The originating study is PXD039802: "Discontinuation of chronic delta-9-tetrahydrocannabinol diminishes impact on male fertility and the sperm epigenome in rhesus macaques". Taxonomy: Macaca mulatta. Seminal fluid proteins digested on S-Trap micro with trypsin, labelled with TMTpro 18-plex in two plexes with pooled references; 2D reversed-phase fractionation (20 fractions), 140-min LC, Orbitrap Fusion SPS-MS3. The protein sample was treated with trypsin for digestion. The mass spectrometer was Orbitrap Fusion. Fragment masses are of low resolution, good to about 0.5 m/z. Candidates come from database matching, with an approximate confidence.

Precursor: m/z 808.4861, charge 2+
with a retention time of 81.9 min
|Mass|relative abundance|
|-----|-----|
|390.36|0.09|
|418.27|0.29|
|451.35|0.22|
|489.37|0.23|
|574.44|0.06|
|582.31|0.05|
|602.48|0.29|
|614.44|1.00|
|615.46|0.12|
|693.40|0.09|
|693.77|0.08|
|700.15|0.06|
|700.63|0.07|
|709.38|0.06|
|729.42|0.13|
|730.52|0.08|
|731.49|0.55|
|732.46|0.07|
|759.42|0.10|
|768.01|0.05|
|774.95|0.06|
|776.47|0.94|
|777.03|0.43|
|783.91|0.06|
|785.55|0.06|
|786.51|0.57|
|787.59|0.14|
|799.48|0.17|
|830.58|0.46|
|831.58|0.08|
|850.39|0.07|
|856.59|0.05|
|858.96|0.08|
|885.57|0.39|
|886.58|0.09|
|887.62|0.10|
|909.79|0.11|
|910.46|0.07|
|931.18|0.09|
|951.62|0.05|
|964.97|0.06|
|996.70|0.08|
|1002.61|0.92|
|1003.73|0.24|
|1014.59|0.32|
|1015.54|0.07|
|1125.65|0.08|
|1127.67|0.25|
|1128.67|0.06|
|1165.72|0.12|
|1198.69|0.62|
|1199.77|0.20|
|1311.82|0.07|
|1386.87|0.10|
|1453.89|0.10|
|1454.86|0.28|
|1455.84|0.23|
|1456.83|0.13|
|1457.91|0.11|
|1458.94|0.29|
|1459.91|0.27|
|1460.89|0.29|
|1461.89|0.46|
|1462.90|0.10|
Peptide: (+304.21)-IALEVGDYK(+304.21) [99%]
Mods: a TMTpro tag on the N-terminus and a TMTpro tag on K9
Formula: C62[13C]14H124N12[15N]4O21
Calculated monoisotopic mass: 1614.9478 Da
Precursor mass error: +6.1 ppm
Intensity explained: 60%
Bonds covered: 8 of 8
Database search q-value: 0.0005
Measured neutral mass: 1614.958 Da
Order taken from the database: none
Peak labels:
451.35,y1
614.44,y2
729.42,y3
786.51,y4
885.57,y5
1014.59,y6
1127.67,y7
1198.69,y8
418.27,b1
489.37,b2
602.48,b3
731.49,b4
830.58,b5
887.62,b6
1002.61,b7
1165.72,b8
390.36,a1
574.44,a3
799.48,p-H2O(2+)
615.46,y2 M+1
730.52,y3 M+1
732.46,b4 M+1
787.59,y4 M+1
831.58,b5 M+1
886.58,y5 M+1
1003.73,b7 M+1
1015.54,y6 M+1
1128.67,y7 M+1
1199.77,y8 M+1